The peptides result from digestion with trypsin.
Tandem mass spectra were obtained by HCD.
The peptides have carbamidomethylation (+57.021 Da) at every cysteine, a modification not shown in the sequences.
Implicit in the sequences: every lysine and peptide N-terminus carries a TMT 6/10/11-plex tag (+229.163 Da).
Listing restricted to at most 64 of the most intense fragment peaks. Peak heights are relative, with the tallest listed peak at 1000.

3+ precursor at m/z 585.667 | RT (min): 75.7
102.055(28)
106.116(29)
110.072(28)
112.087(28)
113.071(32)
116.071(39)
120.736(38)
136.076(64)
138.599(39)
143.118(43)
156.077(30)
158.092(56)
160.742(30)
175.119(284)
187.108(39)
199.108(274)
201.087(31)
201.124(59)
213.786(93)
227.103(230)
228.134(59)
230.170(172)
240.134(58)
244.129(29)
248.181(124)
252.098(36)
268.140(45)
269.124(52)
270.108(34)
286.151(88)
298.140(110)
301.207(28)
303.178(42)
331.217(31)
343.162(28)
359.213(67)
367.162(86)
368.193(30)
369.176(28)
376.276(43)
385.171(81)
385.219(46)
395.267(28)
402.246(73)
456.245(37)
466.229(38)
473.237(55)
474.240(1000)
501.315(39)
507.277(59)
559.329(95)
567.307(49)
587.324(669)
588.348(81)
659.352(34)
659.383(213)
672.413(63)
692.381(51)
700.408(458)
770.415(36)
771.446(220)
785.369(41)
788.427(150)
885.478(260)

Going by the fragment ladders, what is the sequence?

The precursor at m/z 585.667, charge 3+, has a neutral mass of 1753.979 Da.

y series read C-terminus first; origin at water plus a proton (19.018):
y1 175.119: +156.101 = R
y2 303.178: +128.059 = Q
y3 402.246: +99.068 = V
y4 501.315: +99.069 = V
y5 588.348: +87.033 = S
y6 659.383: +71.035 = A
y7 788.427: +129.044 = E
y8 885.478: +97.051 = P
Delta mass, final y ion to intact peptide (MH+): 869.51 = a gap that this step does not resolve

Reading from the N-terminal end, the b series starts at a proton (1.007):
b1 359.213: +358.206 = E with the terminal +229.16
b2 474.240: +115.027 = D
b3 587.324: +113.084 = L/I
b4 700.408: +113.084 = L/I
b5 771.446: +71.038 = A

Between the cleavages of b 771.446 and y 885.478, by the precursor mass: 99.07 = V

For the matched peptide, EDIIAVPEASVVQR, the calculated mass is 1753.978 Da. The ladders do not distinguish L from I.

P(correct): 99%
Fragment matches:
  175.119 y1
  303.178 y2
  402.246 y3
  501.315 y4
  588.348 y5
  659.383 y6
  788.427 y7
  885.478 y8
  359.213 b1
  474.240 b2
  587.324 b3
  700.408 b4
  771.446 b5
  158.092 y1-NH3
  286.151 y2-NH3
  385.219 y3-NH3
  770.415 y7-H2O
  331.217 a1
  559.329 a3
  672.413 a4
  187.108 internal SV
  199.108 internal PE-CO
  201.087 internal EA
  227.103 internal PE
  228.134 internal VQ
  298.140 internal PEA
  385.171 internal PEAS
  102.055 Imm-E
  112.087 Imm-R-NH3
  230.170 cleaved tag